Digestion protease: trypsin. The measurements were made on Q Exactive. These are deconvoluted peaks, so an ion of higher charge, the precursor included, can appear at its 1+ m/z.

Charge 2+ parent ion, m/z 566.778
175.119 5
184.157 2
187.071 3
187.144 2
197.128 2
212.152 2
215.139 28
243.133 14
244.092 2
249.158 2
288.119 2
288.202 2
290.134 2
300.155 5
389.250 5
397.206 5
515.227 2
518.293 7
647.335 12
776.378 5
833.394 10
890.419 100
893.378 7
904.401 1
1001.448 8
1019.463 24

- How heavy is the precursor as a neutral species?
  Take the m/z, subtract 1.00728, multiply what remains by 2, and you get 1131.541 Da.

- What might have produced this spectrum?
  LEGGEEETLR
Confidence: confident
Competing matches: n/a

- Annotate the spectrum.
  175.12 = y1, 187.07 = int(EG), 215.14 = a2, 243.13 = b2, 244.09 = int(EGG), 288.20 = y2, 300.16 = b3, 389.25 = y3, 518.29 = y4, 647.34 = y5, 776.38 = y6, 833.39 = y7, 890.42 = y8, 1001.45 = y9-H2O, 1019.46 = y9

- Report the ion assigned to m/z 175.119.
  It is y1 at m/z 175.119: the last residue (R), charge 1+.

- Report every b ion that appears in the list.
  b2 and b3.

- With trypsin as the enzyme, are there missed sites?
  No missed sites.

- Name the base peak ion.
  The ion y8 gives the peak at m/z 890.419; it corresponds to the last 8 residues (GGEEETLR), charge 1+.